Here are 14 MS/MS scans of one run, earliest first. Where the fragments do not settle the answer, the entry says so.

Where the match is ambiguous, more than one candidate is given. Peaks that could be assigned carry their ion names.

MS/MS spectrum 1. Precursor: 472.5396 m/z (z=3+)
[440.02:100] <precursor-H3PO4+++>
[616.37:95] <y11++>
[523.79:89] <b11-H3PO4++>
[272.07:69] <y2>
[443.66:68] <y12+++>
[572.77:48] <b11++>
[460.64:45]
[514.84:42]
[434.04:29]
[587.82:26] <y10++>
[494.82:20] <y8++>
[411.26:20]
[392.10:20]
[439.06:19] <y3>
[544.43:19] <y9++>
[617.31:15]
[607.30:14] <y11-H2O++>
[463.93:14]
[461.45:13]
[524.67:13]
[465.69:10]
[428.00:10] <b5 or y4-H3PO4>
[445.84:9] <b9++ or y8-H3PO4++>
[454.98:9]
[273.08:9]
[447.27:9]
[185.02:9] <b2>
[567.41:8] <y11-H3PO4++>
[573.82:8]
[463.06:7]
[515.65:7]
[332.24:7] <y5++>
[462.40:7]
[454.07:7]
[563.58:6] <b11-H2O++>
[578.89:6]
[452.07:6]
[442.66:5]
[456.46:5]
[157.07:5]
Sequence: SPGSVSTHHSS[Phospho]PR
ID confidence: 90%
Competing matches: SPGSVS[Phospho]THHSSPR (prob. 5%)
Too few site-determining ions to place the modification firmly.
Error: -1.5 ppm; Matched intensity: 66%; Cleavages seen: 8 of 12; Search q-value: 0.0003; Observed mass: 1414.597 Da; Residues the ladder does not order: S6-H8, H9-S10, P12-R13

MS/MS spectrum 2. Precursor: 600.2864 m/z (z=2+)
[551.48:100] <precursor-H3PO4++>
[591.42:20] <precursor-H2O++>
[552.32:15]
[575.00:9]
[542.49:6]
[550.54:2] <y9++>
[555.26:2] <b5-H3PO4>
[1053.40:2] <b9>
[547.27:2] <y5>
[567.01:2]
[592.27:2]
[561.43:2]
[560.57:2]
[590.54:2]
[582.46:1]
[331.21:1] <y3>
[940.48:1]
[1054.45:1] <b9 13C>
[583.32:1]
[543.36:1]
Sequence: VRTES[Phospho]SEALK
ID confidence: 65%
Competing matches: VRT[Phospho]ESSEALK (prob. 30%)
Too few site-determining ions to place the modification firmly.
Taxon: Mus musculus; Observed mass: 1198.558 Da

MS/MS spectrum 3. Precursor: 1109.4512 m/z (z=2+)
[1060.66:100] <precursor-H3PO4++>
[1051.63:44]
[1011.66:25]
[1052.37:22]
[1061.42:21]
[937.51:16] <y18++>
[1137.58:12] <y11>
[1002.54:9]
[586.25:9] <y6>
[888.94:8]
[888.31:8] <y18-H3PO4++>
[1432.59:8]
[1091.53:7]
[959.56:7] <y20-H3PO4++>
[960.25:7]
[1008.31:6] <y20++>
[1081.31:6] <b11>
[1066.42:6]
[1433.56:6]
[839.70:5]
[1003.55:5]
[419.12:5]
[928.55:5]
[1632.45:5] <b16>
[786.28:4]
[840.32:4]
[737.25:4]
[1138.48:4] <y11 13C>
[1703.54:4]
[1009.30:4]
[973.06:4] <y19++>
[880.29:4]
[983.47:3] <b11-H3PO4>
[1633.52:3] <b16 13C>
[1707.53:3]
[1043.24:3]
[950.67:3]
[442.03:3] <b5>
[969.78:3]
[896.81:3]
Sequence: SDAAPAASDS[Phospho]KPSS[Phospho]AEPAPSSK
ID confidence: 35%
Competing matches: SDAAPAAS[Phospho]DSKPSS[Phospho]AEPAPSSK (prob. 20%); SDAAPAASDS[Phospho]KPS[Phospho]SAEPAPSSK (prob. 20%); SDAAPAAS[Phospho]DSKPS[Phospho]SAEPAPSSK (prob. 10%)
Too few site-determining ions to place the modification firmly.
Taxon: Mus musculus; Observed mass: 2216.888 Da

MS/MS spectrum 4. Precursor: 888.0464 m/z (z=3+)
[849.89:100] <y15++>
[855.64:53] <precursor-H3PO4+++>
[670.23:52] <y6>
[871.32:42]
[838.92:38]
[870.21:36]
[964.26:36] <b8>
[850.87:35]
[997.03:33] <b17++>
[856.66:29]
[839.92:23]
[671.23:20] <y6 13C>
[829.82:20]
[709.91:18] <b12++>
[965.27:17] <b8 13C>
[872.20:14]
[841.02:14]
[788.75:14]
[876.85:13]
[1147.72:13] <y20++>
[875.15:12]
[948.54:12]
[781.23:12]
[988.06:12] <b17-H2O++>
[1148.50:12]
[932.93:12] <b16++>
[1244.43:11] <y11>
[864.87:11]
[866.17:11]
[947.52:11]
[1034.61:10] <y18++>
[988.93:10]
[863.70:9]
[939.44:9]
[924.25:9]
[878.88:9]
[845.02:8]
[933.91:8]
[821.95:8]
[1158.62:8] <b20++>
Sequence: SNS[Phospho]PENRVPTQQSEDDQPPEEAK
ID confidence: 70%
Competing matches: S[Phospho]NSPENRVPTQQSEDDQPPEEAK (prob. 20%)
Too few site-determining ions to place the modification firmly.
Taxon: Mus musculus; Observed mass: 2661.117 Da

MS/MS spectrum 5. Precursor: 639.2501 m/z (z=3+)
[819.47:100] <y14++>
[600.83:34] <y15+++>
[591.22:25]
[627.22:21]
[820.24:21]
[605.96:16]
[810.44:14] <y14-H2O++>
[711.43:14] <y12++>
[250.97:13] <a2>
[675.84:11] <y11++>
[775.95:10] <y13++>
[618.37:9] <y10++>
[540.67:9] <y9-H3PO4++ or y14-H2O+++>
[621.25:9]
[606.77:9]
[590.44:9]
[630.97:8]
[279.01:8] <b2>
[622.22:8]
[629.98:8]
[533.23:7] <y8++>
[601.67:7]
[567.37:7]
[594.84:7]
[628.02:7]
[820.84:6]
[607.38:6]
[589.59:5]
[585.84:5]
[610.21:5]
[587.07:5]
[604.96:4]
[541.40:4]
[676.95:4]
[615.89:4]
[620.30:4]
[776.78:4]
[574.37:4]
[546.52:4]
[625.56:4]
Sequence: DYSEADGLSERTT[Phospho]PS[Phospho]K
ID confidence: 35%
Competing matches: DYSEADGLS[Phospho]ERTT[Phospho]PSK (prob. 25%); DYSEADGLS[Phospho]ERTTPS[Phospho]K (prob. 15%); DYSEADGLSERT[Phospho]T[Phospho]PSK (prob. 10%)
Too few site-determining ions to place the modification firmly.
Taxon: Mus musculus; Observed mass: 1914.728 Da

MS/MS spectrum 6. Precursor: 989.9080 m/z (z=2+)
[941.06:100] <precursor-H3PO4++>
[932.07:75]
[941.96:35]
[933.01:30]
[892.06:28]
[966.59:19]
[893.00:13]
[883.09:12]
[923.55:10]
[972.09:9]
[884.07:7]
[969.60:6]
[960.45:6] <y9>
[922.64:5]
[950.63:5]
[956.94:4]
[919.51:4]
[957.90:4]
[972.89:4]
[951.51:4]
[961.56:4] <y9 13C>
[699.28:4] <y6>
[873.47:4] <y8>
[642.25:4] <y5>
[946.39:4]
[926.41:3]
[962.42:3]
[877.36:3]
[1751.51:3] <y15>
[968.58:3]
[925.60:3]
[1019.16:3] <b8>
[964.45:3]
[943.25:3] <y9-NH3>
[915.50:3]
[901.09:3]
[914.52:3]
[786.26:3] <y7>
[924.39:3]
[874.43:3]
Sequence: RASQS[Phospho]S[Phospho]LESSSGPPC[Carbamidomethyl]IR
ID confidence: 30%
Competing matches: RAS[Phospho]QSS[Phospho]LESSSGPPC[Carbamidomethyl]IR (prob. 30%); RAS[Phospho]QS[Phospho]SLESSSGPPC[Carbamidomethyl]IR (prob. 25%)
Too few site-determining ions to place the modification firmly.
Taxon: Mus musculus; Observed mass: 1977.801 Da

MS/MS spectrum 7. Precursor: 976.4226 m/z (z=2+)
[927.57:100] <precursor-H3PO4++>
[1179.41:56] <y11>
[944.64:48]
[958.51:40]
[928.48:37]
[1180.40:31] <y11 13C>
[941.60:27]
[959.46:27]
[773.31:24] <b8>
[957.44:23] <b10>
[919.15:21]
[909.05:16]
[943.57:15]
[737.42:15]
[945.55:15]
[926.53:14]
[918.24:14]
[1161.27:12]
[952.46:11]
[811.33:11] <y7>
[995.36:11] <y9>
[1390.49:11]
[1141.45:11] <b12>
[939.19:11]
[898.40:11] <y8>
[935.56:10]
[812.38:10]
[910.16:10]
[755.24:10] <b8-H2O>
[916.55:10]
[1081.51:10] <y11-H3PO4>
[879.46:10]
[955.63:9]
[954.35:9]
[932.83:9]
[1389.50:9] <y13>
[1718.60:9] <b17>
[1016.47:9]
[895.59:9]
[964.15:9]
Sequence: M[Oxidation]GPSSSPIPSPSPS[Phospho]PTDSK
ID confidence: 65%
Competing matches: M[Oxidation]GPSSSPIPSPSPSPTDS[Phospho]K (prob. 10%); M[Oxidation]GPSSSPIPSPS[Phospho]PSPTDSK (prob. 5%); M[Oxidation]GPSSSPIPSPSPSPT[Phospho]DSK (prob. 5%)
Too few site-determining ions to place the modification firmly.
Taxon: Mus musculus; Observed mass: 1950.831 Da

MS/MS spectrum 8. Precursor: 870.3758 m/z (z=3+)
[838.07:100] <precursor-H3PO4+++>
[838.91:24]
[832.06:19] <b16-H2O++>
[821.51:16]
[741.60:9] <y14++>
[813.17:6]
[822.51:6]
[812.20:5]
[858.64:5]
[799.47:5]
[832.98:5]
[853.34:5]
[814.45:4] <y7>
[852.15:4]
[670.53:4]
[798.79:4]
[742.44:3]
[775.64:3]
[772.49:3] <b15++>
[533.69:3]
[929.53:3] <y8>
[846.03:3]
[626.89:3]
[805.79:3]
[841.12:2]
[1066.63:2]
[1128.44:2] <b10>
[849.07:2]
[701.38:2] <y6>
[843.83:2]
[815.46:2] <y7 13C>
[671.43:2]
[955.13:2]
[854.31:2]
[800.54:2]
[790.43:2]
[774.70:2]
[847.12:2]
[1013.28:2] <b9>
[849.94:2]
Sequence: TGESARS[Phospho]EDDAASGEHDIQIEGVR
ID confidence: 35%
Competing matches: TGES[Phospho]ARSEDDAASGEHDIQIEGVR (prob. 35%); T[Phospho]GESARSEDDAASGEHDIQIEGVR (prob. 20%)
Too few site-determining ions to place the modification firmly.
Taxon: Mus musculus; Observed mass: 2608.106 Da

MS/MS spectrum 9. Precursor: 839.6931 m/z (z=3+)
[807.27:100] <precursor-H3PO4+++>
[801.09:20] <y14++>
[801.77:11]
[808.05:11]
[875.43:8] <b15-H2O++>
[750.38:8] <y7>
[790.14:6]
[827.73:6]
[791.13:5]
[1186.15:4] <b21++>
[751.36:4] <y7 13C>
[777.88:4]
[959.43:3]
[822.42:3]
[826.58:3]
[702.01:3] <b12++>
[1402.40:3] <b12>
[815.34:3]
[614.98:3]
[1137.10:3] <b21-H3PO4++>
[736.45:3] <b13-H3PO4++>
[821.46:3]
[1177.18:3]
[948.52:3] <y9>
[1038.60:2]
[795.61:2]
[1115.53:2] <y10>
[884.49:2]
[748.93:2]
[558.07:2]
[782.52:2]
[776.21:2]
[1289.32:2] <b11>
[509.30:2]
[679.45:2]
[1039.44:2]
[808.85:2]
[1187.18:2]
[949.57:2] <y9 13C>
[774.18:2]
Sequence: SNSQC[Carbamidomethyl]DSHDEEIS[Phospho]PTPPNPVVK
ID confidence: 90%
Competing matches: n/a
Error: +1.9 ppm; Matched intensity: 65%; Cleavages seen: 6 of 21; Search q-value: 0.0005; Taxon: Mus musculus; Observed mass: 2516.057 Da; Residues the ladder does not order: S1-H8, D9-E11, P14-T15, P16-V21

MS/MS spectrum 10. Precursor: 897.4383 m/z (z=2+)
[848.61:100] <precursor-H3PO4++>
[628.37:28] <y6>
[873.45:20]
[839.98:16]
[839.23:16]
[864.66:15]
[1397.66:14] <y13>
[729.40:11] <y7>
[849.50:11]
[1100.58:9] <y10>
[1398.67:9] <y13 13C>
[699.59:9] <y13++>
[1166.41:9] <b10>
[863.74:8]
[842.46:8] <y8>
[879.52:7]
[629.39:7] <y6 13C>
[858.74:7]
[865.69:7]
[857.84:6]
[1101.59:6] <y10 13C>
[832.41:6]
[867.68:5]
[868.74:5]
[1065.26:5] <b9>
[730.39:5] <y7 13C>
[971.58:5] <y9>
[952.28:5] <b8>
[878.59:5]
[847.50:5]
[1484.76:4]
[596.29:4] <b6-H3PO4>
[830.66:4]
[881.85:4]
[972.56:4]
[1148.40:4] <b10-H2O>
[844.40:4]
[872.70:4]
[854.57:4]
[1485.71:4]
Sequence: TKS[Phospho]PAEEELTPSAVVR
ID confidence: 55%
Competing matches: T[Phospho]KSPAEEELTPSAVVR (prob. 35%)
Too few site-determining ions to place the modification firmly.
Taxon: Mus musculus; Observed mass: 1792.862 Da

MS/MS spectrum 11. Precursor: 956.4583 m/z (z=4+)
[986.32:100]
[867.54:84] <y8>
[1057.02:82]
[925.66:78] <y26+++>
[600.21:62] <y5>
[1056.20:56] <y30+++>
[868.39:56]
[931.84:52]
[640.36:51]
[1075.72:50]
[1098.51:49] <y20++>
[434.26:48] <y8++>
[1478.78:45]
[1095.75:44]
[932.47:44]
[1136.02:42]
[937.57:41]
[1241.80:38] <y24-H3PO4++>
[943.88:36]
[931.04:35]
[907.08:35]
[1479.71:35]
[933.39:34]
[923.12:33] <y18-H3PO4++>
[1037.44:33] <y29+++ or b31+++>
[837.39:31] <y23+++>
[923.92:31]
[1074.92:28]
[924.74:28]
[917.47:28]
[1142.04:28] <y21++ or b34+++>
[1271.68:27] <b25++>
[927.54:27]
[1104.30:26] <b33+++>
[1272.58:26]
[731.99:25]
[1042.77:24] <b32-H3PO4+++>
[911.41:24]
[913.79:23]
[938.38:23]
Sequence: GEGVSQVGPGT[Phospho]PPAPESPRKPIS[Phospho]GVQGNDPGISLPQR
ID confidence: 50%
Competing matches: GEGVSQVGPGT[Phospho]PPAPES[Phospho]PRKPISGVQGNDPGISLPQR (prob. 30%); GEGVS[Phospho]QVGPGTPPAPESPRKPIS[Phospho]GVQGNDPGISLPQR (prob. 5%)
Too few site-determining ions to place the modification firmly.
Taxon: Mus musculus; Observed mass: 3821.804 Da

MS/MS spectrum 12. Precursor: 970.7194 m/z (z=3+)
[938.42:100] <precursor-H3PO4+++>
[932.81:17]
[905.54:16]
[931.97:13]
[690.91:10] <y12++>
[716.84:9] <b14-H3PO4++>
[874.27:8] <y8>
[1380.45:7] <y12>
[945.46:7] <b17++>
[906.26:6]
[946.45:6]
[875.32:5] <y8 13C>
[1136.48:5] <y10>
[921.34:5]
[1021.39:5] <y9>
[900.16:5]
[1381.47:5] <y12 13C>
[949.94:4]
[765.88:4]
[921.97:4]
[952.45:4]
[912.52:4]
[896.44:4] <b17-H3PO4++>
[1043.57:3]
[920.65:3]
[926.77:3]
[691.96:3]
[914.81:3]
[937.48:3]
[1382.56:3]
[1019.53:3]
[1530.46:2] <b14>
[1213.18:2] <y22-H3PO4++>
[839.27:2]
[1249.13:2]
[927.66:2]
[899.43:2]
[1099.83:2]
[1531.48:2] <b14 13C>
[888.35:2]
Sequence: MGQAGS[Phospho]TISNS[Phospho]HAQPFDFPDDSQNAK
ID confidence: 25%
Competing matches: MGQAGS[Phospho]T[Phospho]ISNSHAQPFDFPDDSQNAK (prob. 20%); MGQAGS[Phospho]TIS[Phospho]NSHAQPFDFPDDSQNAK (prob. 20%); MGQAGST[Phospho]ISNS[Phospho]HAQPFDFPDDSQNAK (prob. 10%)
Too few site-determining ions to place the modification firmly.
Observed mass: 2909.136 Da

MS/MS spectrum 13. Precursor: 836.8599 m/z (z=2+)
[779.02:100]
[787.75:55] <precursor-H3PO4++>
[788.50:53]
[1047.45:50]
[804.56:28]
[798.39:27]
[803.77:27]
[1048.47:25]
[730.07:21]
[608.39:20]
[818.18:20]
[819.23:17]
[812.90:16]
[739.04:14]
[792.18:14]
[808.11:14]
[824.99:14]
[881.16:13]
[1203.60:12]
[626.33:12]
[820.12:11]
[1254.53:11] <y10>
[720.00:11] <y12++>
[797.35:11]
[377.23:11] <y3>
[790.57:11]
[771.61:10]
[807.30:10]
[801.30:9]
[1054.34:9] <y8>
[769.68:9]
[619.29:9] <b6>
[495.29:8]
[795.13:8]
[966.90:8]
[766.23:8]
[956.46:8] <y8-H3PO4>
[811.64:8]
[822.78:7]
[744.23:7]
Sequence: YAALSLS[Phospho]ETS[Phospho]LTEK
ID confidence: 35%
Competing matches: YAALSLS[Phospho]ET[Phospho]SLTEK (prob. 20%); YAALS[Phospho]LS[Phospho]ETSLTEK (prob. 10%); YAALSLSET[Phospho]S[Phospho]LTEK (prob. 5%)
Too few site-determining ions to place the modification firmly.
Observed mass: 1671.705 Da

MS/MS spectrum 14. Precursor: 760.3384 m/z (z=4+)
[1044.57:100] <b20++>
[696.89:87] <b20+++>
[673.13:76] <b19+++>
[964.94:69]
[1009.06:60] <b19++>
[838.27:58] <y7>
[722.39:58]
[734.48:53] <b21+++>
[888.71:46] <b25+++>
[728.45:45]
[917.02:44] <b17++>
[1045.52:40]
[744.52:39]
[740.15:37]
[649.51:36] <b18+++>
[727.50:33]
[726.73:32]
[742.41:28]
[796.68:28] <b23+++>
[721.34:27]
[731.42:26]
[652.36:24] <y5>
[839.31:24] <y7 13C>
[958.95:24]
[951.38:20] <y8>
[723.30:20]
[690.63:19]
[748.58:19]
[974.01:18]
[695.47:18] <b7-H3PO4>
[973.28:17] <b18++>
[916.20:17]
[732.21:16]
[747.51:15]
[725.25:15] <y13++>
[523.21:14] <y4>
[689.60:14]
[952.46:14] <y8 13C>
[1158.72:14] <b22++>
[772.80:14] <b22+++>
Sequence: KSEPSS[Phospho]PDHGSSAIEQDLAALDAEM[Oxidation]TQK
ID confidence: 55%
Competing matches: KSEPS[Phospho]SPDHGSSAIEQDLAALDAEM[Oxidation]TQK (prob. 15%); KS[Phospho]EPSSPDHGSSAIEQDLAALDAEM[Oxidation]TQK (prob. 10%)
Too few site-determining ions to place the modification firmly.
Observed mass: 3037.324 Da

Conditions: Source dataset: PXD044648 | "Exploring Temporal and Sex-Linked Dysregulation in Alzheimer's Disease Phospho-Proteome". Sampled organism(s): Mus musculus. Global hippocampal phosphoproteome profiling of the 5XFAD familial Alzheimer's disease mouse model versus wild-type mice across three ages (three, six and nine months) with equal numbers of males and females. These runs belong to the nine-month time point. Sample conditions: material: hippocampus; time: 9 months of age; extract: TiO2-enriched phosphopeptides. Cleavage enzyme: trypsin. MS/MS on LTQ Orbitrap Elite, fragmentation by CID. Fragment m/z values are accurate only to about 0.5.